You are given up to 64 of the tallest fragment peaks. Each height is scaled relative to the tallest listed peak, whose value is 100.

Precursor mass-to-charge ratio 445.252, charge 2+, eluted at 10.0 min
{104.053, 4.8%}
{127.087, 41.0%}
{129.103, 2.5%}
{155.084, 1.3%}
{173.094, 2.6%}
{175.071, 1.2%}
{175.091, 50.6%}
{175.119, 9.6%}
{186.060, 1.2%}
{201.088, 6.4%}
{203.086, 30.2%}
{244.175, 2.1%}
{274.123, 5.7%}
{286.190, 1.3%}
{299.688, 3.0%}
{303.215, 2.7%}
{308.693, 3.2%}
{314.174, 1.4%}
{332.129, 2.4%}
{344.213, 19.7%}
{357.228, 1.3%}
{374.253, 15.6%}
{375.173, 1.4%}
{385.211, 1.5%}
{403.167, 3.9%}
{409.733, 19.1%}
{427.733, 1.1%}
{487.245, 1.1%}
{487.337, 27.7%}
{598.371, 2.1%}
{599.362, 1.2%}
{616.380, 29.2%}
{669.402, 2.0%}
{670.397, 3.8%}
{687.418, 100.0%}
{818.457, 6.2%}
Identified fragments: {"175.12": "y1 +R", "303.22": "y2 +K", "374.25": "y3 +A", "487.34": "y4 +I", "244.18": "y4(2+)", "616.38": "y5 +E", "308.69": "y5(2+)", "687.42": "y6 +A", "344.21": "y6(2+)", "818.46": "y7 +M", "409.73": "y7(2+)", "203.09": "b2 +AM", "274.12": "b3 +A", "403.17": "b4 +E", "286.19": "y2-NH3", "357.23": "y3-NH3", "598.37": "y5-H2O", "299.69": "y5-H2O(2+)", "669.40": "y6-H2O", "670.40": "y6-NH3", "175.09": "a2", "375.17": "a4", "173.09": "internal AE-CO", "201.09": "internal AE", "314.17": "internal AEI", "332.13": "internal MAE", "385.21": "internal AEIA", "104.05": "immonium M"}
Call: AMAEIAKR (confident, 99%)
PTMs: none
Chemical formula: C37H68N12O11S
Bond coverage: 7 of 7
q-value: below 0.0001
From protein: Chemotaxis protein (C3Y92_16585, A0A4P6HNF8)
Position in protein: 383-390
Precursor neutral mass: 888.489 Da
Stretches of unproven order: none

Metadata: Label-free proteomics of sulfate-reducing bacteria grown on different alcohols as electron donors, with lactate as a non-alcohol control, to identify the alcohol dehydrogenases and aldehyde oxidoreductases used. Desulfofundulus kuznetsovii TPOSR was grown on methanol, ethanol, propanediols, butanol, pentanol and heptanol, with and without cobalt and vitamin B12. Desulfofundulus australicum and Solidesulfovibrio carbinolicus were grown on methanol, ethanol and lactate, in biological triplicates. The sample: material: cells; genotype: wild type; treatment: electron donor: methanol; dose: 20 mM; medium: sulfate basal medium with cobalt and vitamin B12; time: mid-exponential phase. The protease used was trypsin. Acquired on Orbitrap Exploris 480 with HCD.